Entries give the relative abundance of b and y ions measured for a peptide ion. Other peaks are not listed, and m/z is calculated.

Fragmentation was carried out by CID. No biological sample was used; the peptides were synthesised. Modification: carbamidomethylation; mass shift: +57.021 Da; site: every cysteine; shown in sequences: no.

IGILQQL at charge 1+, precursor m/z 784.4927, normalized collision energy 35
260.160	5	y2
284.197	12	b3
388.219	17	y3
397.281	13	b4
501.303	17	y4
525.340	61	b5
614.387	8	y5
653.398	100	b6
671.409	8	y6

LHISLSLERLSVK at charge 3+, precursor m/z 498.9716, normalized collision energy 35
223.652	3	y4^2
251.150	24	b2
364.234	7	b3
466.282	1	y8^2
522.824	3	y9^2
566.340	24	y10^2
581.851	1	b10^2
622.882	100	y11^2
625.367	3	b11^2
674.901	3	b12^2
691.412	6	y12^2

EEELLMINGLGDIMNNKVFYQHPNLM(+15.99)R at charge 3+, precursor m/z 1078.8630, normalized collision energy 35
392.200	1	y6^2
456.229	3	y7^2
501.219	4	b4
537.761	5	y8^2
549.281	1	y4
611.295	3	y9^2
614.303	10	b5
646.334	16	y5
724.877	2	y11^2
745.344	13	b6
783.393	9	y6
838.920	7	y13^2
858.428	14	b7
904.440	10	y14^2
911.452	5	y7
960.982	15	y15^2
972.471	4	b8
1007.503	2	b18^2
1018.496	7	y16^2
1029.492	6	b9
1047.006	57	y17^2
1103.548	11	y18^2
1132.059	48	y19^2
1142.576	4	b10
1189.081	99	y20^2
1199.598	2	b11
1221.583	7	y9
1226.598	2	b21^2
1245.623	71	y21^2
1295.127	6	b22^2
1311.143	100	y22^2
1314.625	6	b12
1320.652	5	y10
1343.654	2	b23^2
1367.685	34	y23^2
1424.227	12	y24^2
1427.709	3	b13
1457.217	2	b25^2
1488.748	5	y25^2
1530.735	8	b26^2
1553.270	2	y26^2

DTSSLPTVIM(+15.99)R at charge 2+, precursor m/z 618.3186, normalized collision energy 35
217.082	1	b2
322.154	2	y2
366.707	1	y6^2
391.146	2	b4
423.249	2	y7^2
435.238	8	y3
504.230	25	b5
510.281	4	y9^2
534.307	1	y4
601.283	6	b6
635.354	1	y5
732.407	100	y6
801.399	3	b8
845.491	5	y7
914.483	1	b9
932.523	3	y8
1019.555	2	y9
1061.518	2	b10

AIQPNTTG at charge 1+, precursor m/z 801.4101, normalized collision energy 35
313.187	8	b3
489.230	100	y5
524.283	2	b5
617.289	20	y6
625.330	13	b6
726.378	31	b7

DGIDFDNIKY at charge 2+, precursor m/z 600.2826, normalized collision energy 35
182.081	8	y1
286.140	15	b3
310.176	36	y2
400.203	1	y6^2
401.167	12	b4
423.260	6	y3
457.716	4	y7^2
509.746	4	b9^2
514.258	14	y8^2
537.303	9	y4
542.769	5	y9^2
548.235	14	b5
652.330	17	y5
663.262	7	b6
777.305	7	b7
799.398	30	y6
890.389	60	b8
914.425	100	y7
1018.484	41	b9
1027.510	3	y8